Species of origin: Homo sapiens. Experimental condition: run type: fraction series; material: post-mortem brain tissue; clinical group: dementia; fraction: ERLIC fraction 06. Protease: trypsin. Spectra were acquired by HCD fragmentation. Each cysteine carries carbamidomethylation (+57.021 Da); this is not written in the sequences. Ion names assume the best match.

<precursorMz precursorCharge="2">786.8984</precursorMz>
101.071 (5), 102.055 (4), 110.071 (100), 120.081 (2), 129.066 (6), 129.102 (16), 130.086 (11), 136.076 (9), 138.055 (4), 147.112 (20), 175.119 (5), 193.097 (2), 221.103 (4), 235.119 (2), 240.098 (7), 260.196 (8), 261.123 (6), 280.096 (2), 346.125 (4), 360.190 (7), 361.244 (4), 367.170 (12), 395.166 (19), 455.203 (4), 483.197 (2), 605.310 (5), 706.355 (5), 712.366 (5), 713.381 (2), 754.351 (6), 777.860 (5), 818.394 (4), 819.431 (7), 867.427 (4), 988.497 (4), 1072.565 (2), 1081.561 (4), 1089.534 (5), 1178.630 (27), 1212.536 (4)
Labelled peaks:
147.112 → y1 +K
260.196 → y2 +L
361.244 → y3 +T
605.310 → y5 +ED
706.355 → y6 +T
819.431 → y7 +L
1081.561 → y9 +YV
1178.630 → y10 +P
395.166 → b3 +[Acetyl]-SQH
754.351 → b6 +PYV
867.427 → b7 +L
1212.536 → b10 +TED
129.102 → y1-H2O
130.086 → y1-NH3
713.381 → y12-H2O++
240.098 → b2-H2O
102.055 → a1
367.170 → a3
235.119 → int HP
261.123 → int PY
346.125 → int TED
360.190 → int PYV
101.071 → immonium Q
110.071 → immonium H
136.076 → immonium Y
Top hit: [Acetyl]-SQHPYVLTEDTLK (99%)
Calculated monoisotopic mass: 1571.7831 Da
Error: -0.6 ppm
Matched intensity: 84%
Bonds covered: 8 of 12
Protein match: Collagen alpha-3(VI) chain (COL6A3, P12111)
Protein positions: 1919-1931
Organism: Homo sapiens
Measured neutral mass: 1571.782 Da
Order not shown by the fragments: S1-H3, Y5-V6, E9-D10